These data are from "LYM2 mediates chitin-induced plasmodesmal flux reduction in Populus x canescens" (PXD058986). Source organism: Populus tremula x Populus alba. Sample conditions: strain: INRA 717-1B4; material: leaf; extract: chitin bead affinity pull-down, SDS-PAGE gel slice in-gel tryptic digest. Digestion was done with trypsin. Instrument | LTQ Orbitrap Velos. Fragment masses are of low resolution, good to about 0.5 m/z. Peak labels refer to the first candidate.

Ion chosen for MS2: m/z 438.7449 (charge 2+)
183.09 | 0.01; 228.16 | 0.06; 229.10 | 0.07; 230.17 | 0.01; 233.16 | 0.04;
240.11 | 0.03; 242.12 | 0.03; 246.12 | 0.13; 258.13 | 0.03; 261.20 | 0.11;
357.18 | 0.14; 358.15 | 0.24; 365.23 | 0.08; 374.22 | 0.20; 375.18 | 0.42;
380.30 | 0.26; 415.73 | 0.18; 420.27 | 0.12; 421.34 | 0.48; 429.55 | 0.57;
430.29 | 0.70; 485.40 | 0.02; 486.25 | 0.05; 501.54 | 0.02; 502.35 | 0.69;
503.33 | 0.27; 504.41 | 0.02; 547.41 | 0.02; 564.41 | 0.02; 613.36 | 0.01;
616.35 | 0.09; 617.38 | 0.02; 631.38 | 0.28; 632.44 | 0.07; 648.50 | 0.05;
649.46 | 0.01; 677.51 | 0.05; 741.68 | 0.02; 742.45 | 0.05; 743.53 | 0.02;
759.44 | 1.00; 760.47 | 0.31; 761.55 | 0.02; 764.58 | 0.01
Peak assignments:
* 246.12 = y2
* 375.18 = y3
* 616.35 = y5
* 261.20 = b2
* 374.22 = b3
* 502.35 = b4
* 631.38 = b5
* 759.44 = b6
* 228.16 = y2-H2O
* 229.10 = y2-NH3
* 357.18 = y3-H2O
* 358.15 = y3-NH3
* 486.25 = y4-NH3
* 613.36 = b5-H2O
* 742.45 = b6-NH3
* 233.16 = a2
* 429.55 = p-H2O 2+
* 617.38 = y5 M+1
* 632.44 = b5 M+1
* 743.53 = b6-NH3 M+1
* 760.47 = b6 M+1
Hits:
  FLLQEQV [99%]
Modified residues: none | Chemical formula: C41H65N9O12 | Explained intensity: 65% | Bond coverage: 5 of 6 | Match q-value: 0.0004 | Neutral mass: 875.475 Da | Residues whose order the peaks leave open: F1-L2